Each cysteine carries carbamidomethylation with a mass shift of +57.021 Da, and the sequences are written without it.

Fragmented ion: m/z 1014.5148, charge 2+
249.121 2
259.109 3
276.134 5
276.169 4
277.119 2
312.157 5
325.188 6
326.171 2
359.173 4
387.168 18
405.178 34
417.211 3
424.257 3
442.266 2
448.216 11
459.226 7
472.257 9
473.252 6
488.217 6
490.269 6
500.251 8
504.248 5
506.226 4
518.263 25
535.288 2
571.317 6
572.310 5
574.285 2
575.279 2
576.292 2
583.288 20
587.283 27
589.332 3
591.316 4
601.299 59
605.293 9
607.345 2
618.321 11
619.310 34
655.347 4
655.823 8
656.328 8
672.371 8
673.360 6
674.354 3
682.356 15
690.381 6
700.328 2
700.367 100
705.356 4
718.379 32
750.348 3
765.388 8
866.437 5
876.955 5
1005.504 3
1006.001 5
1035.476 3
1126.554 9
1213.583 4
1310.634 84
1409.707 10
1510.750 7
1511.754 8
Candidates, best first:
#1 EFKITVPSPYTFGIGDTR 0.90
Modifications: none
Precursor mass error: -10.5 ppm
Explained intensity: 36%
Backbone bonds with an ion: 11 of 17
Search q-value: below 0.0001
Stretches of unproven order: E1-F2, K3-I4, P9-Y10, G13-I14, G15-D16, T17-R18
Peak annotations: [(1310.634, "y12"), (601.299, "y6-NH3"), (618.321, "y6"), (448.216, "y4"), (1409.707, "y13"), (1126.554, "y10"), (765.388, "y7"), (1511.754, "y14 iso1"), (656.328, "y12++ iso1"), (655.823, "y12++"), (1510.750, "y14"), (866.437, "y8"), (876.955, "b16++"), (1006.001, "precursor-NH3++"), (705.356, "y13++"), (276.169, "y2"), (1213.583, "y11"), (259.109, "b2-H2O"), (277.119, "b2"), (249.121, "a2")]

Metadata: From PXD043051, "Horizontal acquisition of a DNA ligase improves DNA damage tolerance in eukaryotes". The specimen is from Adineta vaga. Conditions of this sample: material: whole animal soluble protein extract. Peptides were produced with trypsin as the protease. The measurements were made on timsTOF Pro.